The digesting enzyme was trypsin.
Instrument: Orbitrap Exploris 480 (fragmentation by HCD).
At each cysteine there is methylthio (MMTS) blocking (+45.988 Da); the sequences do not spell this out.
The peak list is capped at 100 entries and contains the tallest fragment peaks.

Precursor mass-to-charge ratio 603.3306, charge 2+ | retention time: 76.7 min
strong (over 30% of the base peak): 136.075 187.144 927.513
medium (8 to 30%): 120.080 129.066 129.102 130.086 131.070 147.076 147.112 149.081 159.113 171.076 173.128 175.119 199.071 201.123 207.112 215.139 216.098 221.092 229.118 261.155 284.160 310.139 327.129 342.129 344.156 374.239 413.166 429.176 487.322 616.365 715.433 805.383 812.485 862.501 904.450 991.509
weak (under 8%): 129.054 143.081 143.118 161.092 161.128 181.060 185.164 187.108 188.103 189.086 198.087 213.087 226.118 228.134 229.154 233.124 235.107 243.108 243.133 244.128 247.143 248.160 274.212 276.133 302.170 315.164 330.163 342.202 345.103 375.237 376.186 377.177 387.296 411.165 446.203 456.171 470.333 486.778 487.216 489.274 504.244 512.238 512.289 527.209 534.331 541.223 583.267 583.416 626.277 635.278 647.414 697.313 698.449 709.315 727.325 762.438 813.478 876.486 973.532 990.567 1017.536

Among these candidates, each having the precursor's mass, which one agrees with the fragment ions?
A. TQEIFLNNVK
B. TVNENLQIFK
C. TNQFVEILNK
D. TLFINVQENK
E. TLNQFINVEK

Candidate C.

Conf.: 0.99
What each peak is:
m/z 120.080: immonium F
m/z 129.102: y1-H2O
m/z 130.086: y1-NH3
m/z 147.112: y1
m/z 188.103: a2
m/z 198.087: b2-H2O
m/z 199.071: b2-NH3
m/z 216.098: b2
m/z 244.128: y2-NH3
m/z 261.155: y2
m/z 327.129: b3-NH3
m/z 342.202: internal-VEI
m/z 344.156: b3
m/z 374.239: y3
m/z 376.186: internal-FVE
m/z 486.778: y8-H2O^2+
m/z 487.322: y4
m/z 504.244: internal-QFVE
m/z 616.365: y5
m/z 715.433: y6
m/z 862.501: y7
m/z 973.532: y8-NH3
m/z 990.567: y8